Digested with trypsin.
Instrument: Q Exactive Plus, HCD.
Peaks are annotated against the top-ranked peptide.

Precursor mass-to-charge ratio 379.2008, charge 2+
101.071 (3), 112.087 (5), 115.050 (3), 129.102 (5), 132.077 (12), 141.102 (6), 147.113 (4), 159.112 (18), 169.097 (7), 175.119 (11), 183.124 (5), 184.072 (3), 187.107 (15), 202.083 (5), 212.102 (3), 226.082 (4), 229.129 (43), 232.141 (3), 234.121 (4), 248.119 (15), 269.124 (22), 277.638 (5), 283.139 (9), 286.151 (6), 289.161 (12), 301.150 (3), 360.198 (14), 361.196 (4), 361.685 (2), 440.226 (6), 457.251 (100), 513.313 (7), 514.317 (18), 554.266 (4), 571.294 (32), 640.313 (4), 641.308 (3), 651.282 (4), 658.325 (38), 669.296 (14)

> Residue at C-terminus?
R, arginine.

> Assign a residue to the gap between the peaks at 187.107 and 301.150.
With a residue mass of 114.043, asparagine (N) matches the gap of 114.043.

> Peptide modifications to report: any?
Modifications to report: none.

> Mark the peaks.
112.09 = immonium R-NH3; 115.05 = internal GG; 159.11 = a2; 169.10 = b2-H2O; 175.12 = y1; 184.07 = internal SN-H2O; 187.11 = b2; 202.08 = internal SN; 212.10 = internal NP; 229.13 = y5++; 232.14 = y2; 277.64 = y6-NH3++; 283.14 = b3-H2O; 286.15 = y6++; 289.16 = y3; 301.15 = b3; 360.20 = y4; 440.23 = y5-NH3; 457.25 = y5; 554.27 = y6-NH3; 571.29 = y6; 640.31 = y7-H2O; 658.33 = y7

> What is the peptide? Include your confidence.
VSNPAGGR (confidence 0.99)